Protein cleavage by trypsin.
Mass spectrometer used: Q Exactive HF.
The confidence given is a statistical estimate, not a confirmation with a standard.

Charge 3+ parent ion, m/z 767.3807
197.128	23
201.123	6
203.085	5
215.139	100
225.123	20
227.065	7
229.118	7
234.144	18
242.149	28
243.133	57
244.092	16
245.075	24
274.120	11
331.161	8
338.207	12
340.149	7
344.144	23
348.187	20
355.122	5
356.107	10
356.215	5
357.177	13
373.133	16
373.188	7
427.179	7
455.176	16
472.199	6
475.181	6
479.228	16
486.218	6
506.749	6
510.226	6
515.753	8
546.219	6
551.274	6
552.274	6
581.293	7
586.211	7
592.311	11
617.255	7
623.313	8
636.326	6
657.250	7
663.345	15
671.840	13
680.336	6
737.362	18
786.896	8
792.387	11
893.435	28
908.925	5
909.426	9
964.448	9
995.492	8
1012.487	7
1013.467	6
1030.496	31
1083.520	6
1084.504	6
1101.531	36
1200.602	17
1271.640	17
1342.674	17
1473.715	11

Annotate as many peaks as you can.
201.123	int(EV-CO)
203.085	int(MA)
215.139	a2
225.123	b2-H2O
227.065	int(DE-H2O)
229.118	int(EV)
234.144	y2
242.149	int(LQ)
243.133	b2
244.092	int(QD)
245.075	int(DE)
274.120	int(MAA)
331.161	y3-NH3
338.207	b3-H2O
344.144	int(DEV)
348.187	y3
355.122	int(QDE-H2O)
356.215	b3
357.177	int(LQD)
373.133	int(QDE)
373.188	int(VMAA)
472.199	int(QDEV)
475.181	int(DEVM)
479.228	y4
486.218	int(LQDE)
506.749	y9-H2O²⁺
515.753	y9²⁺
551.274	y10²⁺
581.293	b5-H2O
592.311	y5
636.326	y12²⁺
663.345	y6
671.840	y13²⁺
737.362	y14²⁺
786.896	y15²⁺
792.387	y7
893.435	y8
908.925	y17²⁺
909.426	y17²⁺ isotope
964.448	y18-NH3²⁺
1012.487	y9-H2O
1013.467	y9-NH3
1030.496	y9
1084.504	y10-NH3
1101.531	y10
1200.602	y11
1271.640	y12
1342.674	y13
1473.715	y14

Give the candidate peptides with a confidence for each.
1) ELLQDEVMAAVAHTEALMNSK, high, 99%

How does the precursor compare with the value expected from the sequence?
The error is +0.6 ppm, given a calculated m/z of 767.3802.

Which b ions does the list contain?
b2 and b3.